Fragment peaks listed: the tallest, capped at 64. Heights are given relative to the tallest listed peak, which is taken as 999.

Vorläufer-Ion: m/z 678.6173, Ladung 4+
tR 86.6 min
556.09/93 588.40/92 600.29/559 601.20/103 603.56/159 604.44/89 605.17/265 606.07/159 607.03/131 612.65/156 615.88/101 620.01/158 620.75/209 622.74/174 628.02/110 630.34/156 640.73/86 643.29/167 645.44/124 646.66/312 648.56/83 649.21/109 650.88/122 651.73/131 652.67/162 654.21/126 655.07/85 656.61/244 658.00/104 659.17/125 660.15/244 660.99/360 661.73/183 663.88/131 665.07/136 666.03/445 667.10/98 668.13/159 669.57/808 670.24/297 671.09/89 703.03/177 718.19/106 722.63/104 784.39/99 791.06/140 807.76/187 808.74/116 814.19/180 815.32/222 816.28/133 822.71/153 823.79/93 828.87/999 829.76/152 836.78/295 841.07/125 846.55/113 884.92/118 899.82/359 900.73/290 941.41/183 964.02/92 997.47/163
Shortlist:
1. NILSSVGIEPDEDRLELLLSQVSGK: good, 90%
Mods: none | Observed mass: 2710.440 Da
Marked peaks:
ion	m/z
y16+++	600.29
b12++	628.02
b8+	784.39
y23+++	828.87
y16++	899.82

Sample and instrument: Protein cleavage by trypsin. Precursor fragmentation: CID. Fragment masses are of low resolution, good to about 0.5 m/z.